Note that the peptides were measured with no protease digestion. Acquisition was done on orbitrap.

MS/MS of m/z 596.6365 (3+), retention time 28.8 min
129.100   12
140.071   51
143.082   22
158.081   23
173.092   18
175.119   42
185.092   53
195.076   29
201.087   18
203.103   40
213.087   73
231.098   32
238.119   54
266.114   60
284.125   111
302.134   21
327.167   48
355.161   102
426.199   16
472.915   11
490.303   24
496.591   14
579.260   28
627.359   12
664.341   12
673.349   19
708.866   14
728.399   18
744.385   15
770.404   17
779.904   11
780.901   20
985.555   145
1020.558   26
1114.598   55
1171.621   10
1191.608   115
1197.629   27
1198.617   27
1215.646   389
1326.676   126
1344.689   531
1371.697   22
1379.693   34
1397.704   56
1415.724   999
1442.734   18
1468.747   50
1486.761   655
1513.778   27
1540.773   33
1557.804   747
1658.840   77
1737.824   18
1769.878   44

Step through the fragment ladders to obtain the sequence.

Neutral precursor mass: 1786.888 Da, from m/z 596.6365 at charge 3+.

y ions: C-terminus first, starting mass water plus a proton (19.018):
y1 175.119: +156.101 = R
y 490.303: +315.184 = unidentified residues
y 627.359: +137.056 = H
y 728.399: +101.040 = T
y 985.555: +257.156 = a mass that would fit E + K, or R + T
y 1114.598: +129.043 = E
y 1215.646: +101.048 = T
y 1344.689: +129.043 = E
y 1415.724: +71.035 = A
y 1486.761: +71.037 = A
y 1557.804: +71.043 = A
y 1658.840: +101.036 = T
Between the last y ion and the whole peptide (MH+): 129.05 = E

b series, read from the N-terminus, starting from a proton (1.007):
b2 231.098: +230.091 = a mass that would fit E + T, or M + V
b3 302.134: +71.036 = A

These singly charged ions give only part of the sequence: ETAAAETE[257.156]TH[315.184]R.

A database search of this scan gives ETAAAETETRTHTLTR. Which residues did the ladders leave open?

257.156 Da is TR, whose residues add up to 257.149.
315.184 Da is TLT, whose residues add up to 315.179.
The whole peptide comes to 1786.881 Da, against 1786.888 measured.

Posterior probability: 0.99
Fragment matches: y(12) = 1415.724; y(14) = 1557.804; y(13) = 1486.761; y(11) = 1344.689; y(10) = 1215.646; y(8) = 985.555; y(11)-H2O = 1326.676; b(3)-H2O = 284.125; b(4)-H2O = 355.161; y(15) = 1658.840; b(2)-H2O = 213.087; y(12)-H2O = 1397.704; y(9) = 1114.598; y(13)-H2O = 1468.747; y(1) = 175.119; a(2) = 203.103; y(14)-NH3 = 1540.773; b(2) = 231.098; y(10)-H2O = 1197.629; y(10)-NH3 = 1198.617; y(4) = 490.303; int. AA = 143.082; b(3) = 302.134; int. AE = 201.087; int. TA = 173.092; y(6) = 728.399; y(14)-H2O 2+ = 770.404; b(5)-H2O = 426.199; y(11)-NH3 2+ = 664.341; y(5) = 627.359